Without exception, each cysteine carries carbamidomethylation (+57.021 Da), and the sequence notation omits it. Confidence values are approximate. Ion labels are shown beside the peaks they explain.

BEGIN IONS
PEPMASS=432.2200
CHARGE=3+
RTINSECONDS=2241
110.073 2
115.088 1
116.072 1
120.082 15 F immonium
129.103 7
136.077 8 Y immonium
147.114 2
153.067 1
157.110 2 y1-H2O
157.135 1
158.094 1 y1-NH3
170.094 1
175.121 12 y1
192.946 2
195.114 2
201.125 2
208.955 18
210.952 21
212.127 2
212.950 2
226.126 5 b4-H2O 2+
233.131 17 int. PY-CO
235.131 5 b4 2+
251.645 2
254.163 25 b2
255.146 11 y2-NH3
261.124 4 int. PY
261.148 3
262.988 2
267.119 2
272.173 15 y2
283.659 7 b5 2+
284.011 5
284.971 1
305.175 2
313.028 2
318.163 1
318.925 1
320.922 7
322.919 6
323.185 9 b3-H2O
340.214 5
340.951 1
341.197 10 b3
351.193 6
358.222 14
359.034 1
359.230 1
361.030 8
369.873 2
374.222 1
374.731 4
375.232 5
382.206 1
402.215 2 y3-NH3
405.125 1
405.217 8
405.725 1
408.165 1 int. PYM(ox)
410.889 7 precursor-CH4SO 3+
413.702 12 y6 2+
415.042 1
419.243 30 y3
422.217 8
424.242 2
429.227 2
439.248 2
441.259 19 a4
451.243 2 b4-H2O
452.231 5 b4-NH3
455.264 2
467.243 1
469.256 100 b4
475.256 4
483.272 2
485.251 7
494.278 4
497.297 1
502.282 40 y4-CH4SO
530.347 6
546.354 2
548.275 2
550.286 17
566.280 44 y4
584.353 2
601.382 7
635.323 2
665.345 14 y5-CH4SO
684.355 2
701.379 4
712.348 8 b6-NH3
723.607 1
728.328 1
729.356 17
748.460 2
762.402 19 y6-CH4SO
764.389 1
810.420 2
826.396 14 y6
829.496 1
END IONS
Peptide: RPSQPYM(ox)FPR, 0.99
PTMs: oxidation on M7
Elemental formula: C58H87N17O15S
Calculated monoisotopic mass: 1293.6288 Da
Cleavages seen: 8 of 9
Species: Homo sapiens
Neutral mass: 1293.638 Da
Residues whose order the peaks leave open: R1-P2

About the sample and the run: Taxonomy: Homo sapiens. Cleaved with trypsin. Fragmentation method: HCD.